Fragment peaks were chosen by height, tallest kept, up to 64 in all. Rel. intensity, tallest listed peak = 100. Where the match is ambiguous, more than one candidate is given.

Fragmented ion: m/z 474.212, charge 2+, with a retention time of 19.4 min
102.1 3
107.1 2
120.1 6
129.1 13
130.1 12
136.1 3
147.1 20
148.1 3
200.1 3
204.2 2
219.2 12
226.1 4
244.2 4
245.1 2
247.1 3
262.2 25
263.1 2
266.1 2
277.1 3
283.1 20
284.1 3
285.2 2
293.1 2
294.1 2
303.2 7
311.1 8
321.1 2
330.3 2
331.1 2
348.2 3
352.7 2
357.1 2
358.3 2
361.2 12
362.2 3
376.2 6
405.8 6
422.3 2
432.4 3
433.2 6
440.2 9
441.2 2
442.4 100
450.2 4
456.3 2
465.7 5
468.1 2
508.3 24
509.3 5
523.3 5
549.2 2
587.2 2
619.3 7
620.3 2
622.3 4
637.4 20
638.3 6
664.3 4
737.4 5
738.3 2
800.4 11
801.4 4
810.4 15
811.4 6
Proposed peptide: M(+15.99)YEFVDK - very high
Mods: oxidation on M1 | Monoisotopic mass: 946.4106 Da | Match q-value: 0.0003 | Protein's organism: Ruminiclostridium cellulolyticum | Measured neutral mass: 946.409 Da | Order not fixed by the main ion series: none
Explained peaks:
  147.1 y1
  262.2 y2
  361.2 y3
  508.3 y4
  637.4 y5
  800.4 y6
  311.1 b2
  440.2 b3
  129.1 y1-H2O
  244.2 y2-H2O
  619.3 y5-H2O
  293.1 b2-H2O
  422.3 b3-H2O
  283.1 a2
  136.1 Imm-Y
  362.2 y3 isotope
  441.2 b3 isotope
  509.3 y4 isotope
  638.3 y5 isotope

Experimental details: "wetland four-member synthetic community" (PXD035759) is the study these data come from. Recorded for this sample: organism: Ruminiclostridium cellulolyticum + Desulfovibrio vulgaris + Methanospirillum hungatei + Methanosaeta concilii; strain: H10 + Hildenborough + JF-1 + GP6; material: cells (quad-culture cell pellet); medium: modified VM medium with 10 g/L cellulose. For digestion, trypsin was used. Instrument: LTQ Orbitrap Elite, HCD. Fragment m/z values are accurate only to about 0.5.